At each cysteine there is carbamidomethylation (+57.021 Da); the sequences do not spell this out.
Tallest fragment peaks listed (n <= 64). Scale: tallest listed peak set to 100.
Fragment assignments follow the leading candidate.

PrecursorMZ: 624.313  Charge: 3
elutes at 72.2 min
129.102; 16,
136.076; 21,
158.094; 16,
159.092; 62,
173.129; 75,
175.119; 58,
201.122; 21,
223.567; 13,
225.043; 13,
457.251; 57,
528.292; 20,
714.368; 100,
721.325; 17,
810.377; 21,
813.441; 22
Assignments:
158.094 y1-NH3
159.092 immonium W
173.129 int. TV-CO
175.119 y1
201.122 int. TV
457.251 y4
528.292 y5
714.368 y6
721.325 b8-H2O
810.377 b9
813.441 y7
Candidate: THDGVAGTAFTVWAPNAR
Match probability: 90%
Also possible: none
Modifications: none
Elemental formula: C83H123N25O25
Theoretical neutral mass: 1869.9122 Da
Cleavages seen: 6 of 17
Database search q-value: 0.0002

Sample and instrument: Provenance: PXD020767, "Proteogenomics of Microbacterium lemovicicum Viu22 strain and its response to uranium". Sample: Microbacterium sp. LEw-1055. Experimental condition: strain: Viu22. The digestion used trypsin. These spectra were measured on Q Exactive HF.